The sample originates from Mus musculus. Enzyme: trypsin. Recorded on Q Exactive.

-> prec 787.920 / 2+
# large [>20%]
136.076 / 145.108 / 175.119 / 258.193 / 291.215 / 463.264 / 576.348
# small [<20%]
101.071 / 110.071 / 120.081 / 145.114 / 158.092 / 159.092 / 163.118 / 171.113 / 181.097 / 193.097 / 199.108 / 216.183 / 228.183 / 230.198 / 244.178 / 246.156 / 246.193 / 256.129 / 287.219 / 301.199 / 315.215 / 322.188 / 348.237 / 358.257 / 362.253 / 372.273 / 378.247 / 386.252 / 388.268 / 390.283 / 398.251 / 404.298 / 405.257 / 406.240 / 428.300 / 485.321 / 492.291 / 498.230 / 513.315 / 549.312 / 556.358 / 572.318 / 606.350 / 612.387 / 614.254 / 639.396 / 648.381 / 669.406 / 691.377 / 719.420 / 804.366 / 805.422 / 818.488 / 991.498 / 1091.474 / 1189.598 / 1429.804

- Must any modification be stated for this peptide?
  Yes, specifically an iTRAQ 4-plex tag on the N-terminus and an iTRAQ 4-plex tag on K11.

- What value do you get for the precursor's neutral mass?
  1573.825 Da. Working: subtract the proton mass 1.00728 from the m/z, then multiply by 2.

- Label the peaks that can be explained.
  291.215 y1 +K[iTRAQ4plex]
406.240 y2 +D
463.264 y3 +G
576.348 y4 +L
691.377 y5 +D
805.422 y6 +N
991.498 y7 +W
1189.598 y9 +PT
258.193 b1 +[iTRAQ4plex]-L
386.252 b2 +Q
230.198 a1
358.257 a2
614.254 int(PTWND)
101.071 immonium Q
159.092 immonium W
145.108 intact tag

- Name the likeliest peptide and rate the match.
  1) [iTRAQ4plex]-LQPTWNDLGDK[iTRAQ4plex]	99%